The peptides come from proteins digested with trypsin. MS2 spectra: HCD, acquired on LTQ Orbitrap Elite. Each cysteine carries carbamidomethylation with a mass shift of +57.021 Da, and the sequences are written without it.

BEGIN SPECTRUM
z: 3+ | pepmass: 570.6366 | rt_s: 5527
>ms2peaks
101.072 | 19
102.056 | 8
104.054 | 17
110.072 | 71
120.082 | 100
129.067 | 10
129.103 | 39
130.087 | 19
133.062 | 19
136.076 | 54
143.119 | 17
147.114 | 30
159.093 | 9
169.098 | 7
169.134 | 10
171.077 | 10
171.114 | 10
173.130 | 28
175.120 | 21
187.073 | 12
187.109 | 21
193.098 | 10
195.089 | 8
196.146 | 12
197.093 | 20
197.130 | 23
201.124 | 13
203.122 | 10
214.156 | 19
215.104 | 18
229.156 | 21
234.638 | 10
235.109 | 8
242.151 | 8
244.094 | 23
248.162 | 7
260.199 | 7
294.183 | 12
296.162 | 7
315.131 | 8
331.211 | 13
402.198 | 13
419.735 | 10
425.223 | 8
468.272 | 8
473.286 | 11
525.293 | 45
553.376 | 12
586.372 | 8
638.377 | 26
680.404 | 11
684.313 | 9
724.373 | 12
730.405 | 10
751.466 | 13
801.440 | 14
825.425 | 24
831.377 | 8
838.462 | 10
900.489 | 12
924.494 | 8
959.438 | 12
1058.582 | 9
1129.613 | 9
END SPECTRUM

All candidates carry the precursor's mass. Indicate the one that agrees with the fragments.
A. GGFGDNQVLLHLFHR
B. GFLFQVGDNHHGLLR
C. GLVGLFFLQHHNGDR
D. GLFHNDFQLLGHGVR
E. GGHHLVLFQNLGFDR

Choice D, GLFHNDFQLLGHGVR. The number of matched b and y ions is 1 for A, 1 for B, 2 for C, 11 for D and 2 for E.

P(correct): 99%
Fragment annotation:
immonium Q: 101.072
immonium H: 110.072
immonium F: 120.082
a2: 143.119
b2: 171.114
y1: 175.120
y4 2+: 234.638
y3: 331.211
y4: 468.272
y5: 525.293
y6: 638.377
b6: 684.313
y7: 751.466
b7: 831.377
b8: 959.438